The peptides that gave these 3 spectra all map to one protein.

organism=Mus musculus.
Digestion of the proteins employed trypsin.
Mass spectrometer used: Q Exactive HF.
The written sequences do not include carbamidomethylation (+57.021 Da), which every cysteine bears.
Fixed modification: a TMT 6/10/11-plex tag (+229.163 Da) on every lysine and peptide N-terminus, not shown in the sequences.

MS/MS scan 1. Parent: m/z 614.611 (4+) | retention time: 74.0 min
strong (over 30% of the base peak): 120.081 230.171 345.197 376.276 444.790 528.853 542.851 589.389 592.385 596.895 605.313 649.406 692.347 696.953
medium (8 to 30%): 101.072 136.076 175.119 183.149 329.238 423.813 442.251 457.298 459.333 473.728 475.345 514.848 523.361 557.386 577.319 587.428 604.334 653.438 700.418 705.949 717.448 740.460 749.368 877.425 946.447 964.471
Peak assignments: imm Q = 101.072 | imm F = 120.081 | imm Y = 136.076 | intact tag = 230.171 | b1 = 345.197 | y1 = 376.276 | y3(2+) = 423.813 | b2 = 442.251 | y4(2+) = 459.333 | y5-NH3(2+) = 514.848 | y5(2+) = 523.361 | a3 = 577.319 | y6(2+) = 596.895 | b3 = 605.313 | y7(2+) = 653.438 | b4 = 692.347 | y8(2+) = 696.953 | b5 = 749.368 | b6 = 877.425 | b7-H2O = 946.447
Sequence: DPYSGQSVSLFQALKK
Confidence in the match: confident

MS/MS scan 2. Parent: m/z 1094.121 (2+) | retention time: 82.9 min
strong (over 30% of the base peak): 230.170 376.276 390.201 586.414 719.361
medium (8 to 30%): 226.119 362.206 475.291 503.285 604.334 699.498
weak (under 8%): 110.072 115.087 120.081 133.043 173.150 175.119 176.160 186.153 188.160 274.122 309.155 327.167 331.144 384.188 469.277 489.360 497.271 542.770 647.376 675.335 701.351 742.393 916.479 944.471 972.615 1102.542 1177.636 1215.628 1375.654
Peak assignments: imm C(cam) = 133.043 | internal PQ = 226.119 | intact tag = 230.170 | internal LC = 274.122 | internal PQT-H2O = 309.155 | internal PQT = 327.167 | internal GLC = 331.144 | a1 = 362.206 | y1 = 376.276 | internal PQTG = 384.188 | b1 = 390.201 | a2 = 475.291 | y2 = 489.360 | internal PQTGL = 497.271 | b2 = 503.285 | y3 = 586.414 | b3 = 604.334 | y4 = 699.498 | b4-H2O = 701.351 | b4 = 719.361 | a6 = 916.479 | b6 = 944.471 | y6 = 972.615 | b8 = 1102.542 | b9 = 1215.628 | b10 = 1375.654
Sequence: CITDPQTGLCLLPLK
Confidence in the match: confident

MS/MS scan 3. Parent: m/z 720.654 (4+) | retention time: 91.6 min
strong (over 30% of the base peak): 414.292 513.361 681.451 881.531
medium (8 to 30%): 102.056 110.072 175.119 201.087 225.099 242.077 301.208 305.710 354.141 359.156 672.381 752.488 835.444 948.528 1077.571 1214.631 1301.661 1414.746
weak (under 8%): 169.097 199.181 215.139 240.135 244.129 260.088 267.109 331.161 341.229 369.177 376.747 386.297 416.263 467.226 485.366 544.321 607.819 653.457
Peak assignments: imm E = 102.056 | imm H = 110.072 | internal PA = 169.097 | y1 = 175.119 | internal AE = 201.087 | internal SH = 225.099 | internal PAA = 240.135 | internal DSG-H2O = 242.077 | internal SGV = 244.129 | internal DSG = 260.088 | internal HE = 267.109 | b1 = 301.208 | internal SHE = 354.141 | internal DSGV = 359.156 | internal PAAE = 369.177 | a2 = 386.297 | b2 = 414.292 | y3 = 416.263 | internal ISHE = 467.226 | a3 = 485.366 | b3 = 513.361 | y4 = 544.321 | y9(2+) = 607.819 | a5 = 653.457 | y5 = 672.381 | b5 = 681.451 | b6 = 752.488 | y6 = 835.444 | b7 = 881.531 | y7 = 948.528 | y8 = 1077.571 | y9 = 1214.631 | y10 = 1301.661 | y11 = 1414.746
Sequence: ALVPAAELLDSGVISHELYQQLQR
Confidence in the match: confident

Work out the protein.
Plectin (Plec, Q9QXS1).